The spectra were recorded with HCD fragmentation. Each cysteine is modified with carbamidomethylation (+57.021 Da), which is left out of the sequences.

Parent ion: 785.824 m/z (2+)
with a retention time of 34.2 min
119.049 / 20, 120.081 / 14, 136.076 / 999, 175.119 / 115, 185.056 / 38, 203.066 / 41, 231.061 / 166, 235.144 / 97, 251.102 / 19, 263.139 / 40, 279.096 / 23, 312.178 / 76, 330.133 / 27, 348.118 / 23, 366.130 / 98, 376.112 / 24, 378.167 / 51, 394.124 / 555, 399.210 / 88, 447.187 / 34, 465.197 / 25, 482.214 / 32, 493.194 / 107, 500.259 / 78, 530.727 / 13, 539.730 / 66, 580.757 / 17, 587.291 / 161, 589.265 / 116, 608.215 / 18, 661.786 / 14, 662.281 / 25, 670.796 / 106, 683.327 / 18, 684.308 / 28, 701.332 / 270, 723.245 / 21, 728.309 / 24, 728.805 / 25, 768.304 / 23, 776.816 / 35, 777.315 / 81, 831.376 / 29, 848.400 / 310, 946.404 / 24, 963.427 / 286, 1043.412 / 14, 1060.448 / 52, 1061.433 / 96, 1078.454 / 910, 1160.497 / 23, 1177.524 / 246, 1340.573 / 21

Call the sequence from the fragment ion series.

The precursor, m/z 785.824 with charge state 2+, has neutral mass 1569.633 Da.

y series, read from the C-terminus, starting from water plus a proton (19.018):
y1 175.119: +156.101 = R
y2 312.178: +137.059 = H
y3 399.210: +87.032 = S
y4 500.259: +101.049 = T
y5 587.291: +87.032 = S
y6 701.332: +114.041 = N
y7 848.400: +147.068 = F
y8 963.427: +115.027 = D
y9 1078.454: +115.027 = D
y10 1177.524: +99.070 = V
Last y -> MH+ (whole peptide): 393.12 = unidentified residues

b series, N-terminal end first, starting from the mass of a proton (1.007):
b2 231.061: +230.054 = tentatively D + D
b3 394.124: +163.063 = Y
b4 493.194: +99.070 = V
b5 608.215: +115.021 = D
b6 723.245: +115.030 = D

Result: [230.054]YVDDFNSTSHR, incomplete where a mass is shown.

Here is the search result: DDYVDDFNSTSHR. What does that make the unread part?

DD weighs 230.054, for the gap of 230.054.
The peptide's calculated mass is 1569.633 Da.

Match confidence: 99%
Assignments:
- 120.081: imm(F)
- 136.076: imm(Y)
- 175.119: y1
- 203.066: a2
- 231.061: b2
- 235.144: int YV-CO
- 251.102: int DY-CO
- 263.139: int YV
- 279.096: int DY
- 312.178: y2
- 366.130: a3
- 376.112: b3-H2O
- 378.167: int DYV
- 394.124: b3
- 399.210: y3
- 465.197: a4
- 482.214: y8²⁺
- 493.194: b4
- 500.259: y4
- 530.727: y9-H2O²⁺
- 539.730: y9²⁺
- 580.757: y10-NH3²⁺
- 587.291: y5
- 589.265: y10²⁺
- 608.215: b5
- 661.786: y11-H2O²⁺
- 662.281: y11-NH3²⁺
- 670.796: y11²⁺
- 683.327: y6-H2O
- 684.308: y6-NH3
- 701.332: y6
- 723.245: b6
- 728.309: y12²⁺
- 728.805: y12²⁺ iso1
- 776.816: precursor-H2O²⁺
- 777.315: precursor-NH3²⁺
- 831.376: y7-NH3
- 848.400: y7
- 946.404: y8-NH3
- 963.427: y8
- 1060.448: y9-H2O
- 1061.433: y9-NH3
- 1078.454: y9
- 1160.497: y10-NH3
- 1177.524: y10